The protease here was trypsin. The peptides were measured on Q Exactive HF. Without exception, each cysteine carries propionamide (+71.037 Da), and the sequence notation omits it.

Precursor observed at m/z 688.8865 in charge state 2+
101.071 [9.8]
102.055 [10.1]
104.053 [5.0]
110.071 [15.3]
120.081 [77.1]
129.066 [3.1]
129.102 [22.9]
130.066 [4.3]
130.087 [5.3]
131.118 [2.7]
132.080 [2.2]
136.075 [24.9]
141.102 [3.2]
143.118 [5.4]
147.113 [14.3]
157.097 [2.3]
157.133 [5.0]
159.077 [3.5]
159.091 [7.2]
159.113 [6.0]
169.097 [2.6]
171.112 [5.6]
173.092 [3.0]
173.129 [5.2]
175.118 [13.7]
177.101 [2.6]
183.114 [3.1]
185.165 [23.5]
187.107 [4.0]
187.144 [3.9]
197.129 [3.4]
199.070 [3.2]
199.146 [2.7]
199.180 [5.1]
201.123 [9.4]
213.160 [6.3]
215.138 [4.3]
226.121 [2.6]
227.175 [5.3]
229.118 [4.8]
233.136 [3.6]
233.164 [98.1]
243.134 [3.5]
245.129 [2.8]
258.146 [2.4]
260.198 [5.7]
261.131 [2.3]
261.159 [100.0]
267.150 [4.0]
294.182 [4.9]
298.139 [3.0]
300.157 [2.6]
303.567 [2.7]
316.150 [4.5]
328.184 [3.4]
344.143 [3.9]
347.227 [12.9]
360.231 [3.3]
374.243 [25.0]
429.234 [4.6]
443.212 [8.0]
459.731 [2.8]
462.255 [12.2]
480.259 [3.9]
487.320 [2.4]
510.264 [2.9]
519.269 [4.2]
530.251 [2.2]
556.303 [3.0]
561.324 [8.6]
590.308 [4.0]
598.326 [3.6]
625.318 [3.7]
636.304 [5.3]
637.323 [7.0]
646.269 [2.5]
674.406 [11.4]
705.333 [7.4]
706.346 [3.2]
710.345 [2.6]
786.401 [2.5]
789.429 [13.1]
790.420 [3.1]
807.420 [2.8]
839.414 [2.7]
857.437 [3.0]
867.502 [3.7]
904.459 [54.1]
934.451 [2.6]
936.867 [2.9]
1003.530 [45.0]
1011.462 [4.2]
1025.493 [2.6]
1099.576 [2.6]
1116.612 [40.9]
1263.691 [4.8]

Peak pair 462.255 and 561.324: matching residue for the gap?
Subtraction gives 99.069, which matches the residue mass of valine (V) (99.068).

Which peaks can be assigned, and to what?
261.159 (b2), 233.164 (a2), 120.081 (imm. F), 904.459 (y8), 1003.530 (y9), 1116.612 (y10), 374.243 (b3), 185.165 (internal-LV-CO), 129.102 (y1-H2O), 147.113 (y1), 789.429 (y7), 347.227 (y3), 462.255 (y4), 674.406 (y6), 201.123 (internal-SL), 561.324 (y5), 443.212 (internal-LVDD), 213.160 (internal-LV), 260.198 (y2), 130.087 (y1-NH3), 173.129 (internal-SL-CO), 1263.691 (y11), 229.118 (internal-DL), 316.150 (internal-DSL), 344.143 (internal-DDL), 328.184 (internal-LVD), 183.114 (internal-SL-H2O), 298.139 (internal-DSL-H2O), 1099.576 (b10-H2O)

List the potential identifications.
LFLVDDLVDSLK
Estimated probability: 0.99
Lower-ranked matches: none found

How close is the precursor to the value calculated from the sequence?
That is an error of -1.0 ppm, since the calculated m/z is 688.8872.

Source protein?
Reticulon (RTN4, F1N405), residues 1117 to 1128.

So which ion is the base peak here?
Peak at m/z 261.159, assigned b2: the first 2 residues (LF), charge 1+.